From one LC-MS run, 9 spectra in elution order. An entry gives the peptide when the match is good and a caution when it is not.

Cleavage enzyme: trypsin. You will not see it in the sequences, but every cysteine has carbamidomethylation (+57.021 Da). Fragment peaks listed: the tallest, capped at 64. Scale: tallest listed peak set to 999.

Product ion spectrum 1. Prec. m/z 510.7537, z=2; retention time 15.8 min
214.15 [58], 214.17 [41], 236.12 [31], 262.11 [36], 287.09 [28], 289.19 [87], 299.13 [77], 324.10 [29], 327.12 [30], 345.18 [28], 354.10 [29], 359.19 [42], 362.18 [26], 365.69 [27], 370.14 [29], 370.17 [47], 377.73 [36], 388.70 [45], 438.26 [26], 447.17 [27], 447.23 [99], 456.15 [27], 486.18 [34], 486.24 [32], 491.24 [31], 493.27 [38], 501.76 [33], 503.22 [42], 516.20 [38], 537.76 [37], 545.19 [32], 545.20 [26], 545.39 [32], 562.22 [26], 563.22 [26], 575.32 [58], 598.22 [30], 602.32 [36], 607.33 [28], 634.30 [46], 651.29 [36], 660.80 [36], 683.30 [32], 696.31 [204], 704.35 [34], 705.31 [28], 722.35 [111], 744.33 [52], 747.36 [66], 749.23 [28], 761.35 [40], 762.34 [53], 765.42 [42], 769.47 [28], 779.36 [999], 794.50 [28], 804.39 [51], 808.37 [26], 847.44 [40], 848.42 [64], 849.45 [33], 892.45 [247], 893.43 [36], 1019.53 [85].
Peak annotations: no assignments
Call: unidentified

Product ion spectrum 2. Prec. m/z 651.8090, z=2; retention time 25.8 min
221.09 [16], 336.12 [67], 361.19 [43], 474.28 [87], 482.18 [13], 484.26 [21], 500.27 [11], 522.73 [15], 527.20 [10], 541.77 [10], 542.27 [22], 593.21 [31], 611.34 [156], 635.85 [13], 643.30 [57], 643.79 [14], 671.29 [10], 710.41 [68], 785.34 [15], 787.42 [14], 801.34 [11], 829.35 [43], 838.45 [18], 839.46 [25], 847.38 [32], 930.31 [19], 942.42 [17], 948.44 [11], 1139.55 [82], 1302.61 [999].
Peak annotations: no assignments
Call: not identified

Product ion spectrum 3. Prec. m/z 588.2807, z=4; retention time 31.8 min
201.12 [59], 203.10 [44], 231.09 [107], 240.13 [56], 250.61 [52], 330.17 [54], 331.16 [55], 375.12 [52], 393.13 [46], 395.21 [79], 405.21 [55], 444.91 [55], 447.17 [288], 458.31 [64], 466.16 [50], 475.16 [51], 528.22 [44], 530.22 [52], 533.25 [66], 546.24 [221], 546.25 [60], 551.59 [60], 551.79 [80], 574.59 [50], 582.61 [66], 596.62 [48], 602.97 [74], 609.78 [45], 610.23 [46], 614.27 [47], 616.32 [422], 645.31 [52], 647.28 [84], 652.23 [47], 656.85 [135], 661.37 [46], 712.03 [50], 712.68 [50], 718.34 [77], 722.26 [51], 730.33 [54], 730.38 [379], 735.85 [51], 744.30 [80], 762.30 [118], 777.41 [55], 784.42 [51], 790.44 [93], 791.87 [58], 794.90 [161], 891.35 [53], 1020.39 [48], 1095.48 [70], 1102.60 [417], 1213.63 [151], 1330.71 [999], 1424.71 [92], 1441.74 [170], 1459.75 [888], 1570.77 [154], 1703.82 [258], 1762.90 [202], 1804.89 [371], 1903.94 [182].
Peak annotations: 330.17 int TEV, 447.17 b4, 475.16 int TDEE, 528.22 b5-H2O, 533.25 y4, 546.24 b5, 616.32 y10(2+), 647.28 b6, 656.85 y11-H2O(2+), 730.38 y12(2+), 744.30 b7-H2O, 762.30 b7, 794.90 y13(2+), 891.35 b8, 1020.39 b9, 1102.60 y9, 1213.63 y10-H2O, 1330.71 y11, 1441.74 y12-H2O, 1459.75 y12, 1570.77 y13-H2O, 1703.82 y14, 1804.89 y15, 1903.94 y16
Call: SETEVTDEEVEAEIKKEQEK
ID confidence: 99%

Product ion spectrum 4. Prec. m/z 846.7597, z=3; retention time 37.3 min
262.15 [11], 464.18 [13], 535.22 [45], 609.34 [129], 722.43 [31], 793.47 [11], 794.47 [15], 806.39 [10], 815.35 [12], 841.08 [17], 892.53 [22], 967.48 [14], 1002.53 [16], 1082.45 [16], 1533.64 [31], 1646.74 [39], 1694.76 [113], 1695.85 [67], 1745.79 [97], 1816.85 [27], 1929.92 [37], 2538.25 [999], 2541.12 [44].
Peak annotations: 262.15 y2, 464.18 b4, 535.22 b5, 609.34 y5, 722.43 y6, 793.47 y7, 815.35 b16-NH3(2+), 841.08 p-NH3(3+), 892.53 y8, 1002.53 y19(2+), 1533.64 b15, 1646.74 b16, 1745.79 b17, 1816.85 b18, 1929.92 b19, 2538.25 p
Call: (-17.03)-QNTHAPAANKEEDSGIVAIPHLSR
ID confidence: 90%

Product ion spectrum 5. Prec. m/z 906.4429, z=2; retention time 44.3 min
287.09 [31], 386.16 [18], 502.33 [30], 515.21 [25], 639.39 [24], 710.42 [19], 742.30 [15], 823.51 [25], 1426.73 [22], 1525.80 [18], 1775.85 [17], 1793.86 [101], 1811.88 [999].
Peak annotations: 287.09 b3, 386.16 b4, 502.33 y4, 515.21 b5, 639.39 y5, 710.42 y6, 742.30 b8-H2O, 823.51 y7, 1426.73 y13, 1525.80 y14, 1811.88 p
Call: GNDVETSGNDLAHTILR
ID confidence: 90%

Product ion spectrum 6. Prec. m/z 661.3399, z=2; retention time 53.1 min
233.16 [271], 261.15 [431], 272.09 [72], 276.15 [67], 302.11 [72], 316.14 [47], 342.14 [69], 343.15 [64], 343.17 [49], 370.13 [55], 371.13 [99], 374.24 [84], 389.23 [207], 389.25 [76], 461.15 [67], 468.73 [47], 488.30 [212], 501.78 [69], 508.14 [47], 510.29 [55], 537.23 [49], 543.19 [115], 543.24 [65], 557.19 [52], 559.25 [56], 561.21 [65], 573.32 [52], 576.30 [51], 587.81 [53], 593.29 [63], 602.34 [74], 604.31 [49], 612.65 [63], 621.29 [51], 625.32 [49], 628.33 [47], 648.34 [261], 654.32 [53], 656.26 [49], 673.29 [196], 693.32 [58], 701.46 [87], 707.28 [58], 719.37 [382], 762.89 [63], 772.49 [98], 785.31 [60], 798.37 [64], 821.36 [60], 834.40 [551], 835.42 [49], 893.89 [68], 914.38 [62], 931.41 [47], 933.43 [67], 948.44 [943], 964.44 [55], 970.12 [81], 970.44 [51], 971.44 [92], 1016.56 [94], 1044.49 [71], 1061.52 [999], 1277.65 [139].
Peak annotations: 276.15 y2, 389.23 y3, 461.15 int NDAC, 587.81 y10(2+), 648.34 y5, 719.37 y6, 834.40 b7, 931.41 y8-NH3, 948.44 y8, 1044.49 y9-NH3, 1061.52 y9
Call: FLINDACVLEK
ID confidence: 99%

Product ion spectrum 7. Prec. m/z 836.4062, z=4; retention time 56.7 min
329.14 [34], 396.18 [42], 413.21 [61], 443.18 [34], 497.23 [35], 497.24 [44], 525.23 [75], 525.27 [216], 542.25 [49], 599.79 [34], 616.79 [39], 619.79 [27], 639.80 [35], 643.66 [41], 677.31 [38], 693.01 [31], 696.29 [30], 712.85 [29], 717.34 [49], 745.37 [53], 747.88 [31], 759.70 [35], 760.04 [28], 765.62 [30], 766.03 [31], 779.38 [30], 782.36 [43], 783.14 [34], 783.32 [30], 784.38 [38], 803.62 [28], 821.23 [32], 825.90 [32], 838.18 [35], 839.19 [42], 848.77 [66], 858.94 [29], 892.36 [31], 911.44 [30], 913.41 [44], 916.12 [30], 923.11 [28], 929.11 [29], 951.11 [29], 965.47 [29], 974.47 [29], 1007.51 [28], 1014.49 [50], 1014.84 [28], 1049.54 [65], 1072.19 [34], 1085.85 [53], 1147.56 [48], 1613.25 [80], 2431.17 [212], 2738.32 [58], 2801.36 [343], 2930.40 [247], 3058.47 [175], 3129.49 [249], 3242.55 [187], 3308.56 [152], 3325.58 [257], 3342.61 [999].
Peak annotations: 396.18 b4-NH3, 413.21 b4, 443.18 int NAQE, 525.23 b5-NH3, 525.27 y10(2+), 542.25 b5, 643.66 y18(3+), 696.29 b7-NH3, 745.37 y21(3+), 782.36 b8-H2O, 783.14 y30(4+), 783.32 b8-NH3, 1049.54 y10, 1147.56 b22(2+), 1613.25 y31-H2O(2+), 2801.36 y27, 2930.40 y28, 3058.47 y29, 3129.49 y30, 3342.61 p
Call: VNAQEGNSLPVSAFKDYVDGTTPSGAAAYEKR
ID confidence: 60%
Not ruled out: something unlisted (prob. 40%)

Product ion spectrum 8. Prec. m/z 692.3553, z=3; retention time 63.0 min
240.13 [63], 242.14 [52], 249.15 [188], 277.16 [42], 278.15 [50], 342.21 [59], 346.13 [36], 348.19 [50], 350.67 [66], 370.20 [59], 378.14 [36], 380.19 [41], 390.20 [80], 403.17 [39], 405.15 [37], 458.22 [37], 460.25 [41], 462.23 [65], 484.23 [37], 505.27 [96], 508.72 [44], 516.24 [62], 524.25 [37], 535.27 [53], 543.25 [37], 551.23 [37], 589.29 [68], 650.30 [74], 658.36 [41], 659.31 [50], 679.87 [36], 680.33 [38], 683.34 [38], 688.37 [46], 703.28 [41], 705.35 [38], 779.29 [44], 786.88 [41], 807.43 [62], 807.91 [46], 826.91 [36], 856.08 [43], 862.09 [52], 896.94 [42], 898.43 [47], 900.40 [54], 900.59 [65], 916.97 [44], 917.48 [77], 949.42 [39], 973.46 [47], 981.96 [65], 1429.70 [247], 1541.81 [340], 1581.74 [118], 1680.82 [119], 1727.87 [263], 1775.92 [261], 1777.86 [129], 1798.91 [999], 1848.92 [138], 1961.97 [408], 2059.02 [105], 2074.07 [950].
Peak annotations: 348.19 b3, 370.20 int ANAI, 462.23 b4, 516.24 b5-NH3, 650.30 y11-NH3(2+), 1429.70 y12, 1727.87 y15, 1798.91 y16, 1961.97 y17
Call: LYANAILTNGKDYTFWGK
ID confidence: 80%
Not ruled out: something unlisted (prob. 20%)

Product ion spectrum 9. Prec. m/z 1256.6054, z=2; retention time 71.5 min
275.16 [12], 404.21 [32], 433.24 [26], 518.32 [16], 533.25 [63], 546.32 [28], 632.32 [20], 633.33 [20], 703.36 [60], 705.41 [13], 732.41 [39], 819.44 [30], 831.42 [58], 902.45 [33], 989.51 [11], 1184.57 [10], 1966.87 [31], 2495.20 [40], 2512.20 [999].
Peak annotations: 404.21 y4, 533.25 y5, 546.32 b5, 632.32 y6, 703.36 y7, 732.41 b6, 819.44 b7, 831.42 y8, 902.45 y9, 989.51 b9-H2O, 1966.87 y19
Call: VGIIYWSSTGNTEAMAQAVEEGAK
ID confidence: 90%